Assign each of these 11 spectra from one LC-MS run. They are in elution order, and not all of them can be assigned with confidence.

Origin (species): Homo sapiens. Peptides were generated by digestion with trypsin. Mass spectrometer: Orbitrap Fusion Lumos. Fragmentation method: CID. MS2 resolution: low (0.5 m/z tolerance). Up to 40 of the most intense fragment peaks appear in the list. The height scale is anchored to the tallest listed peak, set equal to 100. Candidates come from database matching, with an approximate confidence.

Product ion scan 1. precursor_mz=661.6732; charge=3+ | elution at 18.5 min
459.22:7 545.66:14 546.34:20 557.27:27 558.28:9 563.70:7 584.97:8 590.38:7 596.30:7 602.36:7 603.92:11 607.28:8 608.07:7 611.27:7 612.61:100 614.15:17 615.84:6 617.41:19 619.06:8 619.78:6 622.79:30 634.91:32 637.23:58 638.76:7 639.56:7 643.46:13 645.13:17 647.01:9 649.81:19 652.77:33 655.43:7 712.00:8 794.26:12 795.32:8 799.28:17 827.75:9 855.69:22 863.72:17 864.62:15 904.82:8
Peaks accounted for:
557.27  y5
855.69  b15-H3PO4^2
545.66  b8^2
558.28  y5 iso1
655.43  p-H2O^3
459.22  b3
Interpretation: (tmt)-AASPYSQRPAS(ph)PTAIR at M+1 (0.65); (tmt)-SPPPELTDTATST(ph)K(tmt) (0.10); (tmt)-AASPYSQRPASPT(ph)AIR at M+1 (0.05)

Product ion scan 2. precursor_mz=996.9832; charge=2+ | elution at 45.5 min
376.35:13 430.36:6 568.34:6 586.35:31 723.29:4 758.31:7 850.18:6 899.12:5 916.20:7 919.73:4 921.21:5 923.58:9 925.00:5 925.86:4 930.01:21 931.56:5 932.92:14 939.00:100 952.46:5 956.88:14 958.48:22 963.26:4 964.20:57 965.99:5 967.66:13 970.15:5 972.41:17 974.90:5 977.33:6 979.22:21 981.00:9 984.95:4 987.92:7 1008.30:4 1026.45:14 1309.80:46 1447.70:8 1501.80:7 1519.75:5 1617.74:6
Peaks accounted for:
1309.80  y10
586.35  b4-H3PO4
1026.45  y7
376.35  y1
967.66  b7
1617.74  b13
430.36  b2
1519.75  b13-H3PO4
723.29  y4
Interpretation: (tmt)-SISS(ph)PSVSSETMDK(tmt) (0.75); (tmt)-SIS(ph)SPSVSSETMDK(tmt) (0.10)
The doubt is over which residue is modified.
Protein's organism: Homo sapiens

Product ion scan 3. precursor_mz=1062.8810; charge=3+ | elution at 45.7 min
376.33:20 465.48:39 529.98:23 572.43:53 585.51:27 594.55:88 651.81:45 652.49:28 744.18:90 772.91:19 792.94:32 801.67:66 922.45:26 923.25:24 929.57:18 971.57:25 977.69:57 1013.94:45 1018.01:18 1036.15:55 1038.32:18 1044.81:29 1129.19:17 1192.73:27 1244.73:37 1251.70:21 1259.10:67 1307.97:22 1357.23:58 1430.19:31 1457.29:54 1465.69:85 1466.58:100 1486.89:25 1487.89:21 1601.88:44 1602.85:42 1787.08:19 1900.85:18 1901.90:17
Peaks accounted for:
744.18  b10^2
594.55  y6^2
1259.10  b17-H3PO4^2
801.67  b11^2
1036.15  y13^2
572.43  y3
651.81  y7^2
1601.88  b11
1602.85  b11 iso1
465.48  y4^2
1244.73  b8
1044.81  b6
922.45  y12-H3PO4^2
971.57  y12^2
1486.89  b10 or y9-H3PO4
529.98  y5^2
1307.97  b17^2
376.33  y1
929.57  y4
1900.85  b14-H3PO4
1901.90  b14-H3PO4 iso1
1129.19  b16^2
Interpretation: (tmt)-K(tmt)GAAEEAELEDS(ph)DDEEK(tmt)PVK(tmt) at M+1 (0.99)
Molecular formula: C122[13C]16H226N27[15N]4O51P | Protein's organism: Homo sapiens | Residues the ladder does not order: K1-E6, L9-E10, S12-D13, P18-V19

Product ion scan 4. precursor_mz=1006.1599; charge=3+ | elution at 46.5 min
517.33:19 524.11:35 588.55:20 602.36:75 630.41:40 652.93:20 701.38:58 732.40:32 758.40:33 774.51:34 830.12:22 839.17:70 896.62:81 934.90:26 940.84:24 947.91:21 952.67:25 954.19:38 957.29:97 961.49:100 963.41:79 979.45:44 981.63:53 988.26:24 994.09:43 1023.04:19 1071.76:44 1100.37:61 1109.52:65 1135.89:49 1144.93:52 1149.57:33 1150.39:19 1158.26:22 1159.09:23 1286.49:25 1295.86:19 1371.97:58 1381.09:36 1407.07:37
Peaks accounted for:
896.62  y11^2
602.36  y3
839.17  y10^2
1109.52  b9
701.38  b5
630.41  b4
954.19  y12^2
774.51  y9^2
758.40  b6
830.12  y10-H2O^2
1158.26  y16^2
588.55  y6^2
652.93  y7^2
517.33  b3
Interpretation: (tmt)-VSTLAGPSS(ph)DDENEEESK(tmt)PEK(tmt) at M+1 (0.55); (tmt)-VSTLAGPS(ph)SDDENEEESK(tmt)PEK(tmt) at M+1 (0.40)
The doubt is over which residue is modified.
Protein's organism: Homo sapiens

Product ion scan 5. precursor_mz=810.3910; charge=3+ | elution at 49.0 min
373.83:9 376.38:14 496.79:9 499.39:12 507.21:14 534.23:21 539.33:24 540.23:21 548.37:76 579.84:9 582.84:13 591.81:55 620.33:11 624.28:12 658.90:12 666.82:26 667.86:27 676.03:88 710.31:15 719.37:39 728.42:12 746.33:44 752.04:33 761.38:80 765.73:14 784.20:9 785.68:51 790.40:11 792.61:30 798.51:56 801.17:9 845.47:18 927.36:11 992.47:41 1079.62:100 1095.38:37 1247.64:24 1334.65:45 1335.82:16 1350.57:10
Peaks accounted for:
1079.62  b9
676.03  y11^2
548.37  y8^2
591.81  y9^2
1334.65  b12
746.33  y5
992.47  b8
719.37  y12^2
1095.38  y8
752.04  b14^2
792.61  y13^2
667.86  b12^2
666.82  y11-H2O^2
1247.64  b11
534.23  y3
845.47  b7
1335.82  b12 iso1
710.31  y12-H2O^2
376.38  y1
658.90  b12-H2O^2
728.42  y5-H2O
499.39  y8-H3PO4^2
624.28  b11^2
927.36  y6
1350.57  y11
373.83  y5^2
496.79  b8^2
579.84  b10-H2O^2
Interpretation: (tmt)-SPDASSAFSPASPAT(ph)PN(deam)GTK(tmt) (0.85)
Molecular formula: C96[13C]8H164N23[15N]2O39P | Protein's organism: Homo sapiens | Residues the ladder does not order: S1-A7, P10-A11, P13-A14, P16-N17, G18-T19

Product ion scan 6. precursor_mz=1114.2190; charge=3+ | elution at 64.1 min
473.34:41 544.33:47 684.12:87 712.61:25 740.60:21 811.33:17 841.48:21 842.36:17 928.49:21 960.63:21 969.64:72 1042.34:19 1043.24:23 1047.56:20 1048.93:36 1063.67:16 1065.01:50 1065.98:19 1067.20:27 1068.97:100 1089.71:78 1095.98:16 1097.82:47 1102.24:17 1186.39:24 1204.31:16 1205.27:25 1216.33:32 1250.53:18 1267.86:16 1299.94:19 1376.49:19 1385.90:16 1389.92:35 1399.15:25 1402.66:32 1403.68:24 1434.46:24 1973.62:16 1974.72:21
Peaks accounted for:
1068.97  y20^2
684.12  y11^2
969.64  y18^2
544.33  y3
473.34  y2
1389.92  b27-H2O^2
1402.66  b12
1216.33  y23^2
712.61  y12^2
1403.68  b12 iso1
1434.46  b28^2 or y27-H2O^2
928.49  y7
841.48  y6
960.63  y18-H2O^2
1299.94  y24^2 or b26-H3PO4^2
1250.53  b24^2 or y24-H3PO4^2
811.33  b7-H3PO4
Interpretation: (tmt)-AGPEGTS(ph)PPTPTPSTATGGPPEDSPTVAPK(tmt) at M+1 (0.70); (tmt)-AGPEGT(ph)SPPTPTPSTATGGPPEDSPTVAPK(tmt) at M+1 (0.15); (tmt)-AGPEGTSPPT(ph)PTPSTATGGPPEDSPTVAPK(tmt) at M+1 (0.05)
The doubt is over which residue is modified.
Protein's organism: Homo sapiens

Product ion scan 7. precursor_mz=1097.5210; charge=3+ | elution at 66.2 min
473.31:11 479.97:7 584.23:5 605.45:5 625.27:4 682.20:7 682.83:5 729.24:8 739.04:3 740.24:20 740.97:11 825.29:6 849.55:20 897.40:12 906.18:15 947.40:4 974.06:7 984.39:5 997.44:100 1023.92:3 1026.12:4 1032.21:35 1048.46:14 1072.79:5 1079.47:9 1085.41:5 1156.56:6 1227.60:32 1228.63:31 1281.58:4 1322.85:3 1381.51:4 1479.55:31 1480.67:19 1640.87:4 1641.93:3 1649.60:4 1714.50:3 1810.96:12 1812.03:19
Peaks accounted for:
1032.21  y16^2
1227.60  b11
1479.55  y10
1228.63  b11 iso1
740.24  y10^2
849.55  b16^2
1480.67  y10 iso1
906.18  b17^2
1048.46  b20^2
1810.96  b17
897.40  b7
473.31  y2
1079.47  y6
729.24  b5
1156.56  b10
825.29  y12^2
984.39  b8
1640.87  b15
1381.51  y10-H3PO4
1649.60  y12
1641.93  b15 iso1
Interpretation: (tmt)-TLSPTPASATAPTSQGIPTSDEES(ph)T(ph)PK(tmt) at M+1 (0.75); (tmt)-TLSPTPASATAPTSQGIPTS(ph)DEEST(ph)PK(tmt) at M+1 (0.10)
The doubt is over which residue is modified.

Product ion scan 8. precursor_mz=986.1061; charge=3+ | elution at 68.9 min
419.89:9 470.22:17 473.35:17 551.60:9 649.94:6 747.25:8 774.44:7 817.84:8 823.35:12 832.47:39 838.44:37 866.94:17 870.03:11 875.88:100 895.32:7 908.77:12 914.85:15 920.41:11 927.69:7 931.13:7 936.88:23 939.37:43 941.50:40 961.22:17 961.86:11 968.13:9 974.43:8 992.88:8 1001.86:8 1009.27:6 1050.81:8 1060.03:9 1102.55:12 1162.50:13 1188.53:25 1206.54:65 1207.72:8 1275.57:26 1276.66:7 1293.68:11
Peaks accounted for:
875.88  y13^2
1206.54  b8
939.37  y6
832.47  y12^2
838.44  y5
1275.57  b9-H2O
1188.53  b8-H2O
473.35  y2
470.22  y6^2
866.94  y13-H2O^2
823.35  y12-H2O^2
1102.55  y7
1293.68  b9
419.89  y5^2
1207.72  b8 iso1
747.25  b5-H3PO4
1276.66  b9-H2O iso1
1009.27  b15^2
649.94  y9^2
Interpretation: (tmt)-YS(ph)PTSPTYSPTS(ph)PVYTPTS(ph)PK(tmt) (0.35); (tmt)-YSPTS(ph)PTYSPTS(ph)PVYTPTS(ph)PK(tmt) (0.35); (tmt)-Y(ph)SPTSPTYSPTS(ph)PVYTPTS(ph)PK(tmt) (0.20)
The doubt is over which residue is modified.
Protein's organism: Homo sapiens

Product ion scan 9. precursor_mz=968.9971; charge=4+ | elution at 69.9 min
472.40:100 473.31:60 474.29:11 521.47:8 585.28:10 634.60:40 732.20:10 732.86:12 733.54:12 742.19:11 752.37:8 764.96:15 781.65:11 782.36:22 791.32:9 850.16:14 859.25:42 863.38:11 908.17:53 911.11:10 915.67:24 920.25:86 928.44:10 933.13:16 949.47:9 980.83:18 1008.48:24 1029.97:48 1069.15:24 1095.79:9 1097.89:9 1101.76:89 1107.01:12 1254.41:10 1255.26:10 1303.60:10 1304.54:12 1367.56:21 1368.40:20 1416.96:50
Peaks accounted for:
472.40  b5-H3PO4^2
908.17  y14^2
1029.97  b15^2
859.25  y14-H3PO4^2 or y13^2
634.60  b7^2
1069.15  b16-H2O^2
1008.48  b24^3
1367.56  y23^2 or y24-H3PO4^2
980.83  b15-H3PO4^2
1107.01  y18^2
742.19  y12-H3PO4^2 or y11^2
781.65  b11-H3PO4^2
585.28  b7-H3PO4^2
1254.41  y22-H3PO4^2 or y21^2
1303.60  y22^2
752.37  y5-H3PO4
Interpretation: (tmt)-S(ph)SVK(tmt)TPEPVVPTAPEPHPTTSTDQPVT(ph)PK(tmt) at M+1 (0.35); (tmt)-SSVK(tmt)T(ph)PEPVVPTAPEPHPTTSTDQPVT(ph)PK(tmt) at M+1 (0.35); (tmt)-SS(ph)VK(tmt)TPEPVVPTAPEPHPTTSTDQPVT(ph)PK(tmt) at M+1 (0.20)
The doubt is over which residue is modified.
Protein's organism: Homo sapiens

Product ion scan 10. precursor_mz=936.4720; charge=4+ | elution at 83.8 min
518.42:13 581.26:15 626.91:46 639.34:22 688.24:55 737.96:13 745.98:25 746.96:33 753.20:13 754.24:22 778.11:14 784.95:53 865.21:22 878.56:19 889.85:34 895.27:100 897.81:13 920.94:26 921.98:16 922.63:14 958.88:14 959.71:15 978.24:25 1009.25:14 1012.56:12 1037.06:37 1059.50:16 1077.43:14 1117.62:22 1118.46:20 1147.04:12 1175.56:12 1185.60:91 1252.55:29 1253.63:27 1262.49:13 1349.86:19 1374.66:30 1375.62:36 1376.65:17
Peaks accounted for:
1374.66  b10
745.98  y14^2
639.34  b4-H3PO4 or y5-NH3
1117.62  b18-H2O^2
958.88  y18^2
753.20  y6
1175.56  b19^2 or y22-H2O^2
Interpretation: (tmt)-QT(ph)PTPPTTQLPQQVQPSLPAAPSADQPQQQPR at M+1 (0.10); (tmt)-QTPT(ph)PPTTQLPQQVQPSLPAAPSADQPQQQPR at M+1 (0.10); (tmt)-QTPTPPT(ph)TQLPQQVQPSLPAAPSADQ(deam)PQQQPR (0.05)

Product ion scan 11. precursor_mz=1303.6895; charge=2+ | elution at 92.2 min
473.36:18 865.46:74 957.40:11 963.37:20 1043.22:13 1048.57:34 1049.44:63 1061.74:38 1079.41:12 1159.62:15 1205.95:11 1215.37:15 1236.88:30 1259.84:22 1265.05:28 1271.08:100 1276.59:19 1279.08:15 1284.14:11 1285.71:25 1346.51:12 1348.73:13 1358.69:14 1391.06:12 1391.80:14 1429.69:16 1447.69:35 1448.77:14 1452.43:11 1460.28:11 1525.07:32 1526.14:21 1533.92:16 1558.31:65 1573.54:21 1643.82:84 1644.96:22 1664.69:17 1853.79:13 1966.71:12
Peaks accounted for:
1643.82  b13
865.46  y6-H3PO4
1061.74  y8-H3PO4
1447.69  b11
1644.96  b13 iso1
963.37  y6
473.36  y2
1429.69  b11-H2O
1159.62  y8
1448.77  b11 iso1
1346.51  b10
Interpretation: (tmt)-ELSESVQQQ(deam)STPVPLIS(ph)PK(tmt) (0.25); (tmt)-ELSESVQQ(deam)QSTPVPLIS(ph)PK(tmt) (0.20); (tmt)-ELSESVQ(deam)QQSTPVPLIS(ph)PK(tmt) (0.20)